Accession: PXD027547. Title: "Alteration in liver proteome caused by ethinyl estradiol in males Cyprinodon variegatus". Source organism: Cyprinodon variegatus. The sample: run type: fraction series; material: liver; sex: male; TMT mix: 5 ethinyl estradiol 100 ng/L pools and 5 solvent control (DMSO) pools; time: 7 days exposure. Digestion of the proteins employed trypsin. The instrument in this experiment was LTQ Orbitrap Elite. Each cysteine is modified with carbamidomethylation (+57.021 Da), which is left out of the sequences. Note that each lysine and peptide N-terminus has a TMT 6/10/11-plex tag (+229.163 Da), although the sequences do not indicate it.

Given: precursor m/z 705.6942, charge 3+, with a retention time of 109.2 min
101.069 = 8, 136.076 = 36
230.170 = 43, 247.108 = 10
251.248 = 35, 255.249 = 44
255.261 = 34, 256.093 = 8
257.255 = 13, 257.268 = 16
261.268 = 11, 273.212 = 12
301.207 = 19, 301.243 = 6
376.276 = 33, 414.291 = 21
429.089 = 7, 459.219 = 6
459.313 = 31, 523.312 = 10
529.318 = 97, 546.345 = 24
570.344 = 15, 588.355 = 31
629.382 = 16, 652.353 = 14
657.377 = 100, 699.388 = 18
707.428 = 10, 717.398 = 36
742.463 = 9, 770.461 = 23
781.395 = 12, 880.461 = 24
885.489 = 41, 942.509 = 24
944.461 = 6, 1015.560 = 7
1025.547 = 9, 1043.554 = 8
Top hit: ALDQLDGTQYEEM[Oxidation]K
Confidence in the match: 0.99
Calculated monoisotopic mass: 2114.0607 Da
Precursor error: +0.0 ppm
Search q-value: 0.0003
Source protein: Apolipoprotein A-Ib (A0A3Q2D4Y7)
Protein positions: 50-63
Taxon: Cyprinodon variegatus
Order not shown by the fragments: none
Explained peaks:
136.076  Y immonium
230.170  tag ion
273.212  a1
301.207  b1
376.276  y1
414.291  b2
459.313  y2-CH4SO
523.312  y2
529.318  b3
588.355  y3-CH4SO
629.382  a4
652.353  y3
657.377  b4
717.398  y4-CH4SO
742.463  a5
770.461  b5
781.395  y4
880.461  y5-CH4SO
885.489  b6
942.509  b7
944.461  y5
1015.560  a8
1025.547  b8-H2O
1043.554  b8